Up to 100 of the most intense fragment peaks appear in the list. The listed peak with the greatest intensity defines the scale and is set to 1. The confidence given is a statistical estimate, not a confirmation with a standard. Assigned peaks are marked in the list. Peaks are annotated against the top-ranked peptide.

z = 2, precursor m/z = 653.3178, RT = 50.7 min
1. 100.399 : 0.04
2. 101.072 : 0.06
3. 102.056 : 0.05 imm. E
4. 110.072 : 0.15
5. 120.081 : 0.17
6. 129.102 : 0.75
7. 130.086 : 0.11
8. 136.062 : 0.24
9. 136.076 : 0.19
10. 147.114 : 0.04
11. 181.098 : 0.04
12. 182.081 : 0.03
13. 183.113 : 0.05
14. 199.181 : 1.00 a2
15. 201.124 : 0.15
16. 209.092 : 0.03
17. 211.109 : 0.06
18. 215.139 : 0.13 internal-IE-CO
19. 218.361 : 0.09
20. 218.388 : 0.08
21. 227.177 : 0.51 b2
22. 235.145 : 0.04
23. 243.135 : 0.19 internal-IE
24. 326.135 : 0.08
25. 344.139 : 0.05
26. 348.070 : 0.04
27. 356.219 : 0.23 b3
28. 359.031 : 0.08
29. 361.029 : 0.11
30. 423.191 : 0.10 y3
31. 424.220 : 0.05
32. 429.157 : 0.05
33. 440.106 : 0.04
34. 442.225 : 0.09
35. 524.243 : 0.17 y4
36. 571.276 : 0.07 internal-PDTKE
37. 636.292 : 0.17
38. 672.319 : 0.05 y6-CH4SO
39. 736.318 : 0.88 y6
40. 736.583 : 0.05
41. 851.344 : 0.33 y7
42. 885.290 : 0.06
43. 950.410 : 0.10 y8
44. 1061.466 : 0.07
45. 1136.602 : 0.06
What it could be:
* IIEVDPDTKEM[Oxidation] (confidence 0.99)
Modifications: oxidation on M11
Molecular formula: C55H92N12O22S
Theoretical neutral mass: 1304.6170 Da
Error: +3.1 ppm
Explained intensity: 53%
Source protein: Small ribosomal subunit protein eS17 (RPS17, P08708)
Residues: 95-105
Taxon: Homo sapiens
Neutral mass: 1304.621 Da
Order not fixed by the main ion series: P6-D7, K9-M11

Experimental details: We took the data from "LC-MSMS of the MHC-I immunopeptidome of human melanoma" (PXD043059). The material is from Homo sapiens. Sample details: extract: MHC class I immunoprecipitated peptides. Enzyme field: none; sample not digested. Instrument for these spectra: orbitrap.